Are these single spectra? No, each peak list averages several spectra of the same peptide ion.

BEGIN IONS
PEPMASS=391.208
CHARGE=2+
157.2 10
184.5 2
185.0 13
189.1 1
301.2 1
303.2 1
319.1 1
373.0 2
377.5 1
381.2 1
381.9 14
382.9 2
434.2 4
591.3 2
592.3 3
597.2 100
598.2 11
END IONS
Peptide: ALYDATK
Posterior probability: 0.95
Runners-up: nothing close
Chemical formula: C35H56N8O12
Theoretical neutral mass: 780.4018 Da
Cleavages seen: 3 of 6
Protein: AMP nucleosidase (amn, P0AE12)
Location: 350-356
Marked peaks:
  319.1 y(3)
  434.2 y(4)
  597.2 y(5)
  185.0 b(2)
  157.2 a(2)
  381.9 precursor-H2O(2+)
  598.2 y(5) 13C

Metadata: The origin of the sample is Escherichia coli. Ions fragmented via CID. Expect fragment mass errors of up to 0.5 m/z.